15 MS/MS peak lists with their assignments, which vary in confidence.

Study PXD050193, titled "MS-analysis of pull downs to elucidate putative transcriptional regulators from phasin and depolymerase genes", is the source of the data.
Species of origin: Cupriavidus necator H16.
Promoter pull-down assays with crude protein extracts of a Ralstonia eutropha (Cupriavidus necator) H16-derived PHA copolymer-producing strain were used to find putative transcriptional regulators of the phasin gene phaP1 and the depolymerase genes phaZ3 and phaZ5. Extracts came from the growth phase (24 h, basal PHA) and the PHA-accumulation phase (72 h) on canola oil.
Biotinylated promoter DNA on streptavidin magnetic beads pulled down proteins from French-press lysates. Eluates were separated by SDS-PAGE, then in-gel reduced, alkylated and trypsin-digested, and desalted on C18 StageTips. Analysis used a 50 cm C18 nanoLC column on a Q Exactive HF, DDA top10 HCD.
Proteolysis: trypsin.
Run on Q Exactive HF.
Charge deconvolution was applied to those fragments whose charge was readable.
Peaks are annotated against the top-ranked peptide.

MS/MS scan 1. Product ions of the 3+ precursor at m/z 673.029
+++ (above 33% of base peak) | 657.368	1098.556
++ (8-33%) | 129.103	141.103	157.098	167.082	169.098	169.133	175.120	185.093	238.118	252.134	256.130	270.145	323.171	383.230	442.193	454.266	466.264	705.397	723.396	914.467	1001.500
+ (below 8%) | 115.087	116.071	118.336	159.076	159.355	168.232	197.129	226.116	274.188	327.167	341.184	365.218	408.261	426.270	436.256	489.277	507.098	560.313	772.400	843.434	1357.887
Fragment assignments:
175.120,y1 +R
274.188,y2 +V
489.277,y4 +SQ
560.313,y5 +A
657.368,y6 +P
772.400,y7 +D
843.434,y8 +A
914.467,y9 +A
1001.500,y10 +S
1098.556,y11 +P
169.098,b2 +PA
270.145,b3 +T
383.230,b4 +L
454.266,b5 +A
723.396,b8 +PAT
252.134,b3-H2O
365.218,b4-H2O
436.256,b5-H2O
705.397,b8-H2O
141.103,a2
426.270,a5
157.098,int(PS-CO)
159.076,int(SA)
167.082,int(PS-H2O)
169.133,int(PV-CO)
185.093,int(PS)
197.129,int(PV)
238.118,int(PSA-H2O)
256.130,int(PSA)
327.167,int(PSAA)
341.184,int(APAT)
442.193,int(PSAAD)
466.264,int(PATPV)
Top candidate: PATLAPATPVPSAADPASQVR (very strong, 99%)
Molecular formula: C88H145N25O29; Order taken from the database: P1-A2, P6-T8, P9-V10, S18-Q19

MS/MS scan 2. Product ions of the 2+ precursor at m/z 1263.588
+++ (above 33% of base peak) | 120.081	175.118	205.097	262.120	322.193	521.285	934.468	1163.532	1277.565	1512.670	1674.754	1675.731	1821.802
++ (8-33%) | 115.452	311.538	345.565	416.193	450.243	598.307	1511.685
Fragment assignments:
175.118,y1 +R
322.193,y2 +F
450.243,y4 +GA
521.285,y5 +A
934.468,y9
1163.532,y11 +NN[Deamidated]
1277.565,y12 +N
1511.685,y14 +SF
1674.754,y15 +Y
1821.802,y16 +F
205.097,b2 +FG
262.120,b3 +G
120.081,immonium F
Top candidate: FGGLTASAFYSFNNN[Deamidated]GQEVAGAFR (strong, 95%)
Molecular formula: C114H160N30O36; Order taken from the database: F1-G2, L4-A8, S11-F12, N14-N15, G16-V19, G21-A22

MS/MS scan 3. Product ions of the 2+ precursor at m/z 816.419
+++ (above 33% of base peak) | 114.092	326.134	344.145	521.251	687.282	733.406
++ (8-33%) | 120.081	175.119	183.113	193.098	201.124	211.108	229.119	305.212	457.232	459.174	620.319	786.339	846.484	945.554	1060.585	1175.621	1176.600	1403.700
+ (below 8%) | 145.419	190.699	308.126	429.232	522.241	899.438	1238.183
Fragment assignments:
175.119,y1 +R
521.251,y5
620.319,y6 +V
733.406,y7 +L
846.484,y8 +I
945.554,y9 +V
1060.585,y10 +D
1175.621,y11 +D
1403.700,y13 +DI
229.119,b2 +[Acetyl]-VS
344.145,b3 +D
457.232,b4 +I
687.282,b6 +DD
786.339,b7 +V
899.438,b8 +I
211.108,b2-H2O
326.134,b3-H2O
114.092,a1
201.124,a2
429.232,a4
459.174,int(DIDD)
Top candidate: [Acetyl]-VSDIDDVILVGGMTR (strong, 90%)
Molecular formula: C69H118N18O25S; Order taken from the database: V1-S2, G11-T14

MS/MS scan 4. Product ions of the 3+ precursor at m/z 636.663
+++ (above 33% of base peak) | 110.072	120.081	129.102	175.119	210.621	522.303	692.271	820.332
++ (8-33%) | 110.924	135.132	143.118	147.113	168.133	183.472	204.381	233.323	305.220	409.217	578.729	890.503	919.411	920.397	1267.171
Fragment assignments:
175.119,y1 +R
692.271,y5
820.332,y6 +Q
919.411,y7 +V
409.217,b3 +[Carbamidomethyl]-ITH
522.303,b4 +I
890.503,b8
143.118,a1
110.072,immonium H
Top candidate: [Carbamidomethyl]-ITHIPTGIVVQC[Carbamidomethyl]QNDR (very weak, 30%); else ITH[Carbamidomethyl]IPTGIVVQC[Carbamidomethyl]QNDR (very weak, 10%)
The fragments leave the site open.

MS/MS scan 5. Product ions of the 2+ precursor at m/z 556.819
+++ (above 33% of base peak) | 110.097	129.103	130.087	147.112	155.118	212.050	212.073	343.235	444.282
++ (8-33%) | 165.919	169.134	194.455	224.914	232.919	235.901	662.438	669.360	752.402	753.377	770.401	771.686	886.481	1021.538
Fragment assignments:
147.112,y1 +K
343.235,y3 +PV
444.282,y4 +T
155.118,b1 +[Delta:H(2)C(2)]-K
669.360,b6
770.401,b7 +T
129.103,y1-H2O
130.087,y1-NH3
752.402,b7-H2O
753.377,b7-NH3
Top candidate: [Delta:H(2)C(2)]-KGQLTDTPVK (very weak, 30%)

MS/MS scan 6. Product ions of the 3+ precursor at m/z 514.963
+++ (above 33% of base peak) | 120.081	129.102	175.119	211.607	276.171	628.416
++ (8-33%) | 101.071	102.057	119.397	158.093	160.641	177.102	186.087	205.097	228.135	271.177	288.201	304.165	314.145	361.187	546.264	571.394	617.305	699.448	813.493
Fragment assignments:
175.119,y1 +R
288.201,y2 +I
571.394,y5 +GII
628.416,y6 +G
699.448,y7 +A
813.493,y8 +N
304.165,b2 +[Carbamidomethyl]-VF
361.187,b3 +G
546.264,b5 +GQ
617.305,b6 +A
158.093,y1-NH3
271.177,y2-NH3
129.102,a1
276.171,a2
177.102,int(FG-CO)
186.087,int(GQ)
205.097,int(FG)
228.135,int(IN)
314.145,int(GGQA)
101.071,immonium Q
120.081,immonium F
Top candidate: [Carbamidomethyl]-VFGGQAINAGGIIIR (moderate, 75%)

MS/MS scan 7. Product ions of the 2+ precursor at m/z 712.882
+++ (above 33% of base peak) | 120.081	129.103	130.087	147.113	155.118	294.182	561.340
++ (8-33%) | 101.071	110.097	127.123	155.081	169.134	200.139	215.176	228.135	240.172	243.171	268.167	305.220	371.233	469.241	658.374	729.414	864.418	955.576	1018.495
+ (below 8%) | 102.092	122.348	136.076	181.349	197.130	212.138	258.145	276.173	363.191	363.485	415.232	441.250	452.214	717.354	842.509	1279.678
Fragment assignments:
147.113,y1 +K
294.182,y2 +F
561.340,y5 +PGL
155.118,b1 +[Delta:H(2)C(2)]-K
212.138,b2 +G
469.241,b5 +AGE
717.354,b7 +FT
864.418,b8 +F
1018.495,b10 +PG
129.103,y1-H2O
130.087,y1-NH3
276.173,y2-H2O
452.214,b5-NH3
127.123,a1
155.081,int(PG)
268.167,int(PGL)
415.232,int(FPGL)
120.081,immonium F
Top candidate: [Delta:H(2)C(2)]-KGAGEFTFPGLFK (moderate, 70%)

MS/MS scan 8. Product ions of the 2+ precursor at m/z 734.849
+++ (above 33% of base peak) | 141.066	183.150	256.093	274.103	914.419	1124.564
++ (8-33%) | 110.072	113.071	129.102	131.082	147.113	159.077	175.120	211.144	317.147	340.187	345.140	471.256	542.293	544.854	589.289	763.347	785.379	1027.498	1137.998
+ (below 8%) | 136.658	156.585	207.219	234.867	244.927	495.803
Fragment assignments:
147.113,y1 +K
471.256,y5
542.293,y6 +A
785.379,y8 +NE
914.419,y9 +E
1027.498,y10 +I
1124.564,y11 +P
159.077,b2 +GT
274.103,b3 +D
345.140,b4 +A
129.102,y1-H2O
141.066,b2-H2O
256.093,b3-H2O
131.082,a2
317.147,a4
183.150,int(PI-CO)
211.144,int(PI)
340.187,int(PIE)
Top candidate: GTDAPIENEAGN[Ammonia-loss]GLK (moderate, 70%)

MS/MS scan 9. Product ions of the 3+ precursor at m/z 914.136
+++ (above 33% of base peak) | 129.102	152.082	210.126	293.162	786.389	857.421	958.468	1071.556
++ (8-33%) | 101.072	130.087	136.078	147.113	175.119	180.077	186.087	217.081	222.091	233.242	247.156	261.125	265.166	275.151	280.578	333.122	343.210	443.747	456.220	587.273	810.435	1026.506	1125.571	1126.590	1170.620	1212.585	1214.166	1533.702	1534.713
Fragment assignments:
175.119,y1 +R
343.210,y3 +PA
293.162,y5(2+) +QN
786.389,y8 +GSG
857.421,y9 +A
958.468,y10 +T
1071.556,y11 +L
1170.620,y12 +V
810.435,b8
1026.506,b10 +SE
1125.571,b11 +V
210.126,b3-H2O
101.072,a2
186.087,int(GQ)
217.081,int(SE)
261.125,int(IM[Oxidation])
333.122,int(M[Oxidation]GQ)
Top candidate: AGVKPEQ[Deamidated]VSEVIM[Oxidation]GQVLTAGSGQNPAR (moderate, 80%)

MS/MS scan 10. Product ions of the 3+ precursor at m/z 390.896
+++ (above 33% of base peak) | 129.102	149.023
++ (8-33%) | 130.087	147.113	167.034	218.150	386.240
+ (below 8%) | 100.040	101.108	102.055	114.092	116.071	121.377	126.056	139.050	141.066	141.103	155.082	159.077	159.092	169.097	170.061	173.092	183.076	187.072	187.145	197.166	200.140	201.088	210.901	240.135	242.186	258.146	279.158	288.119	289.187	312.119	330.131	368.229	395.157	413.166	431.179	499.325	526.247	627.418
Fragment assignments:
147.113,y1 +K
218.150,y2 +A
289.187,y3 +A
386.240,y4 +P
499.325,y5 +I
627.418,y6 +K
201.088,b2 +[Acetyl]-TG
330.131,b3 +E
431.179,b4 +T
129.102,y1-H2O
130.087,y1-NH3
200.140,y2-H2O
368.229,y4-H2O
183.076,b2-H2O
312.119,b3-H2O
413.166,b4-H2O
526.247,b5-H2O
116.071,a1
173.092,a2
240.135,int(PAA)
288.119,int(GET)
101.108,immonium K
102.055,immonium E
Top candidate: [Acetyl]-TGETIKIPAAK (strong, 85%)
Molecular formula: C52H91N13O17; Order taken from the database: T1-G2

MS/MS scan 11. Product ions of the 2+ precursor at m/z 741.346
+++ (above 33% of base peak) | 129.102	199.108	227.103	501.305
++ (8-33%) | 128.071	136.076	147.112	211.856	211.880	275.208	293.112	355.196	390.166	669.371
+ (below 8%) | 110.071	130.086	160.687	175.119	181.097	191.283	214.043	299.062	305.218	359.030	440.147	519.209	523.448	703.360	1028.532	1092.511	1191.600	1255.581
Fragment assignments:
147.112,y1 +K
275.208,y2 +K
501.305,y4 +PE
703.360,y6 +SD
1255.581,y10
227.103,b2 +[Delta:H(2)C(2)]-EA
390.166,b3 +Y
519.209,b4 +E
129.102,y1-H2O
130.086,y1-NH3
128.071,a1
199.108,a2
293.112,int(YE)
355.196,int(PEK)
440.147,int(YEM[Oxidation])
136.076,immonium Y
Top candidate: [Delta:H(2)C(2)]-EAYEM[Oxidation]LSDPEKK (strong, 90%)
Order taken from the database: E1-A2, M5-L6, S7-D8, P9-E10

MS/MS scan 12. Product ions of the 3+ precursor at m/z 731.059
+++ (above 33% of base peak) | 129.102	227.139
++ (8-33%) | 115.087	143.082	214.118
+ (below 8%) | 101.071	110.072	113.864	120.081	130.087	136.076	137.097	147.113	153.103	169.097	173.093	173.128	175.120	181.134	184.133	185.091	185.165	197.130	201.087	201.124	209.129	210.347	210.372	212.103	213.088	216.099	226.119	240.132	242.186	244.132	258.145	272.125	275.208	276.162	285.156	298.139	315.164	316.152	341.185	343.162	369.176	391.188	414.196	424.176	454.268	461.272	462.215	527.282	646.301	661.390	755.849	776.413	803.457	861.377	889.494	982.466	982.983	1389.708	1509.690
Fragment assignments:
147.113,y1 +K
275.208,y2 +K
461.272,y4 +AD
661.390,y6 +SI
776.413,y7 +D
889.494,y8 +I
1389.708,y13
143.082,b2 +AA
214.118,b3 +A
285.156,b4 +A
414.196,b5 +E
527.282,b6 +I
129.102,y1-H2O
130.087,y1-NH3
115.087,a2
272.125,int(AAE)
298.139,int(IDS-H2O)
315.164,int(ADK)
316.152,int(IDS)
343.162,int(AAAE)
101.071,immonium Q
120.081,immonium F
Top candidate: AAAAEIFKN[Deamidated]SQAVIDSIADKK (moderate, 70%); else AAAAEIFKNSQ[Deamidated]AVIDSIADKK (very weak, 20%)

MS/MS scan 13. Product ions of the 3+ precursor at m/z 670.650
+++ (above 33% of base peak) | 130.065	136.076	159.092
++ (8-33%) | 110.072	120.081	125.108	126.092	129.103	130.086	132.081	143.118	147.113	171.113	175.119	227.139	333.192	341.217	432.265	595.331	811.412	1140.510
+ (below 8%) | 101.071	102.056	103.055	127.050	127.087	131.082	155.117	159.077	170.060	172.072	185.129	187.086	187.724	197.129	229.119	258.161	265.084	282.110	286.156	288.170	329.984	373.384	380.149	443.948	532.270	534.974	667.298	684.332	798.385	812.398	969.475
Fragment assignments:
147.113,y1 +K
333.192,y2 +W
432.265,y3 +V
595.331,y4 +Y
811.412,y6 +SE
969.475,y8 +GT
1140.510,y10 +GN
171.113,b1 +[Acetyl]-K
341.217,b3 +AV
684.332,b6 +NDN
129.103,y1-H2O
130.086,y1-NH3
667.298,b6-NH3
143.118,a1
131.082,int(GT-CO)
159.077,int(GT)
172.072,int(GN)
258.161,int(VW-CO)
286.156,int(VW)
380.149,int(SEY)
102.056,immonium E
136.076,immonium Y
159.092,immonium W
Top candidate: [Acetyl]-KAVNDNWGNGTSEYVWK (moderate, 70%); else K[Acetyl]AVNDNWGNGTSEYVWK (very weak, 20%)
The fragments leave the site open.

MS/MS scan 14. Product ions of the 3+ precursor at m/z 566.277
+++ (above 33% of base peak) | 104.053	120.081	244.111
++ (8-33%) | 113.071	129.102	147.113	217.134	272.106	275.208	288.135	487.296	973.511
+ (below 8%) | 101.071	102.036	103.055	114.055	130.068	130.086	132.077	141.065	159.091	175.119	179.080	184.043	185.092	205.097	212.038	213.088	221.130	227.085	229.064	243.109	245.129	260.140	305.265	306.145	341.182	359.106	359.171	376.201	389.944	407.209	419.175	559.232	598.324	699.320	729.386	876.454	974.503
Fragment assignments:
147.113,y1 +K
275.208,y2 +K
729.386,y6
876.454,y7 +F
973.511,y8 +P
141.065,b1 +[Delta:H(2)C(2)]-N
272.106,b2 +M
419.175,b3 +F
129.102,y1-H2O
130.086,y1-NH3
598.324,y5-NH3
559.232,b5-H2O
113.071,a1
244.111,a2
185.092,int(PD-CO)
205.097,int(FG)
213.088,int(PD)
217.134,int(FP-CO)
243.109,int(NQ)
245.129,int(FP)
288.135,int(FGT-H2O)
306.145,int(FGT)
341.182,int(PDK)
359.171,int(PFN)
101.071,immonium Q
104.053,immonium M
120.081,immonium F
Top candidate: [Delta:H(2)C(2)]-NMFGTFPFNQPDKK (strong, 85%)
Order taken from the database: G4-F6, N9-D12

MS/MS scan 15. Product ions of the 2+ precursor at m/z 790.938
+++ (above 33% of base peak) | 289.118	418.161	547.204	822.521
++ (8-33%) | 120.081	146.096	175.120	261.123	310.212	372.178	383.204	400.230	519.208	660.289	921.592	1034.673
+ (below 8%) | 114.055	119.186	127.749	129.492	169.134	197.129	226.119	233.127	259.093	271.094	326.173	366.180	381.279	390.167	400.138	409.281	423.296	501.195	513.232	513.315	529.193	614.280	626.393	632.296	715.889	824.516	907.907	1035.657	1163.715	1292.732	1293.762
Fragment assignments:
175.120,y1 +R
400.230,y3 +PQ
513.315,y4 +I
626.393,y5 +L
822.521,y7 +PV
921.592,y8 +V
1034.673,y9 +I
1163.715,y10 +E
289.118,b2 +[Delta:H(2)C(2)]-FD
418.161,b3 +E
547.204,b4 +E
660.289,b5 +I
383.204,y3-NH3
529.193,b4-H2O
146.096,a1
261.123,a2
390.167,a3
519.208,a4
632.296,a5
169.134,int(VP-CO)
197.129,int(VP)
226.119,int(PQ)
259.093,int(EE)
310.212,int(IVP)
372.178,int(EEI)
409.281,int(IVPV)
423.296,int(PVLI)
120.081,immonium F
Top candidate: [Delta:H(2)C(2)]-FDEEIVPVLIPQR (strong, 90%)
Order taken from the database: F1-D2, P7-V8, P11-Q12